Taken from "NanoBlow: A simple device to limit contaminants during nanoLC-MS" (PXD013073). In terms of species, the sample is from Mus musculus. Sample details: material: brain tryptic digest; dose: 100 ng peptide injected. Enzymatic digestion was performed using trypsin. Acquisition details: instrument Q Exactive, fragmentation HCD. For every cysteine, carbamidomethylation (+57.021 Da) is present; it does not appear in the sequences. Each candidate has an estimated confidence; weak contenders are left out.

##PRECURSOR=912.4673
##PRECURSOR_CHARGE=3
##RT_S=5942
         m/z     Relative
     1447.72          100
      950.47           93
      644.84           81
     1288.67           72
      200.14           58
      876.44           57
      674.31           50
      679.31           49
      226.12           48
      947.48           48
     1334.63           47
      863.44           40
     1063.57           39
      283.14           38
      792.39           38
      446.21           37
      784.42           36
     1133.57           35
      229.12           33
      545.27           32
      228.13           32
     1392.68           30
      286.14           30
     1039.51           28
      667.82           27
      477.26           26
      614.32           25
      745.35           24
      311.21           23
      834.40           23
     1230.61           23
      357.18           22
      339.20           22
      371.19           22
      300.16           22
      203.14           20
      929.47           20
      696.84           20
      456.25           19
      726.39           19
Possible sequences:
- VADALANAAGHLDDLPGALSALSDLHAH (high)
Modified residues: none
Formula: C118H187N35O40
Calculated mass: 2734.3675 Da
Error: +4.6 ppm
Share of listed intensity explained: 55%
Bonds covered: 11 of 27
Fragment annotation: [(1447.72, "b15"), (950.47, "y9"), (644.84, "y13++"), (1288.67, "y13"), (679.31, "y6"), (226.12, "internal PGA"), (1334.63, "b14"), (863.44, "y8"), (792.39, "y7"), (1133.57, "y23++"), (229.12, "internal LD"), (286.14, "b3"), (667.82, "b14++"), (477.26, "y4"), (357.18, "b4"), (339.20, "internal LPGA"), (371.19, "internal ADAL"), (300.16, "internal DAL"), (726.39, "b8")]